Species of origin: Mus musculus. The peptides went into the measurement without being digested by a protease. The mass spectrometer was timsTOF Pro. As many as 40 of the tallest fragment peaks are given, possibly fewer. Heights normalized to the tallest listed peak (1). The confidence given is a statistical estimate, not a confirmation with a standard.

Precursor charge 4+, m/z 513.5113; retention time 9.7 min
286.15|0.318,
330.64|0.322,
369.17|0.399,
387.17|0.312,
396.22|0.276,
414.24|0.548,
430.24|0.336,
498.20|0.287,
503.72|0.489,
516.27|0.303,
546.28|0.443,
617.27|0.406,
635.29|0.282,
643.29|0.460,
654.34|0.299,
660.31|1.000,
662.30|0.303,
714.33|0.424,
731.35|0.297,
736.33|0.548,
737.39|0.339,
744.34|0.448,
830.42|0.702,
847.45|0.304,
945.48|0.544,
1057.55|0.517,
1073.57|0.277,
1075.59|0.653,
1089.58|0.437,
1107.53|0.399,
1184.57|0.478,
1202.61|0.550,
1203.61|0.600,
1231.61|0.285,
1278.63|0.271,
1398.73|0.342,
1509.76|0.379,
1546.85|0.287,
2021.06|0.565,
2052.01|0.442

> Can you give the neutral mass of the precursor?
That works out to 2050.016 Da: (m/z − 1.00728) × 4.

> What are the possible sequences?
REKMDLTAKELTEEKET 0.99

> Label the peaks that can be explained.
635.29 → y5
736.33 → y6
1278.63 → y11
286.15 → b2
414.24 → b3
660.31 → b5
945.48 → b8
1073.57 → b9
1202.61 → b10
617.27 → y5-H2O
643.29 → b5-NH3
1398.73 → b12-H2O
1203.61 → b10 iso1

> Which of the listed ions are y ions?
y5, y6 and y11.

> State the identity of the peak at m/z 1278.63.
The ion y11 accounts for m/z 1278.63: the last 11 residues (TAKELTEEKET), charge 1+.

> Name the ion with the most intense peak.
Peak m/z 660.31 -> b5: the first 5 residues (REKMD), charge 1+.

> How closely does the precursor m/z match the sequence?
A theoretical m/z of 513.5136 puts the error at -4.5 ppm.